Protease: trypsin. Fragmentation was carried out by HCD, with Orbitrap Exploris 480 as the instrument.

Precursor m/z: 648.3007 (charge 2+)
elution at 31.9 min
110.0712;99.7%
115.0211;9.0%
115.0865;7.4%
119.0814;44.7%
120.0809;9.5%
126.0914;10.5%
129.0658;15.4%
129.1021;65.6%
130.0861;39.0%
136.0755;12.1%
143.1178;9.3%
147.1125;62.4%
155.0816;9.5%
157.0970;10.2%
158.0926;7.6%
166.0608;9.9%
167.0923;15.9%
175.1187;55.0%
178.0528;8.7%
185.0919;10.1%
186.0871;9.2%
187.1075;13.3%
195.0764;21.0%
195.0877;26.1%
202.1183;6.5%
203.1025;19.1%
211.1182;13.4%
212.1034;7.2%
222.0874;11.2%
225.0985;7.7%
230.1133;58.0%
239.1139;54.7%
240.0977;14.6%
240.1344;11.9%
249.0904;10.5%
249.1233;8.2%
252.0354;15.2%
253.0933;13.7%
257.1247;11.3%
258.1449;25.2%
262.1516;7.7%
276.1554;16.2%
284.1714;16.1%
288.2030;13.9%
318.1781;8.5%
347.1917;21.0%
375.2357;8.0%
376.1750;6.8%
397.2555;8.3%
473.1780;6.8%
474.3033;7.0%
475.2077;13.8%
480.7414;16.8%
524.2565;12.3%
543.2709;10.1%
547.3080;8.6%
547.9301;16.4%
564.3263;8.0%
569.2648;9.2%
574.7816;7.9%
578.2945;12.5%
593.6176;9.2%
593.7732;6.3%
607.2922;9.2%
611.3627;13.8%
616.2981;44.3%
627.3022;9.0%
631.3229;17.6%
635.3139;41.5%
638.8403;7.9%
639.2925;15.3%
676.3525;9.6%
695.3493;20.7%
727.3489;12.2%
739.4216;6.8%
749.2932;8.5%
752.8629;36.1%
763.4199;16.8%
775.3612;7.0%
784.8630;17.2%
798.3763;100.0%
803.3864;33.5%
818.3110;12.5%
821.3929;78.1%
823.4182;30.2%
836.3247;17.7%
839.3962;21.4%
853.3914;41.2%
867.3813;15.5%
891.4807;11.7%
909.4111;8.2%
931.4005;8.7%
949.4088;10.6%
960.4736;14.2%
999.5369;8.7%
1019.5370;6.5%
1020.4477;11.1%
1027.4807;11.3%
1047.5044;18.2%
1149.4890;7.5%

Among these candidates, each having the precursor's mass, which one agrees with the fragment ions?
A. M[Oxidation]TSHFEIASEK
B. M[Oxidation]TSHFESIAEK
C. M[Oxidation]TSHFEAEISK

It's B: M[Oxidation]TSHFESIAEK. The number of matched b and y ions is 15 for A, 19 for B and 13 for C.

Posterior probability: 99%
Fragment ions: 110.07 immonium H; 120.08 immonium F; 129.10 y1-H2O; 130.09 y1-NH3; 147.11 y1; 185.09 b2-CH4SO; 249.09 b2; 258.14 y2-H2O; 276.16 y2; 347.19 y3; 473.18 b4; 475.21 b8 2+; 480.74 y8 2+; 524.26 y9 2+; 547.31 y5; 574.78 y10 2+; 616.30 precursor-CH4SO 2+; 639.29 precursor-H2O 2+; 676.35 y6; 749.29 b6; 818.31 b7-H2O; 823.42 y7; 836.32 b7; 931.40 b8-H2O; 949.41 b8; 960.47 y8; 1020.45 b9; 1047.50 y9; 1149.49 b10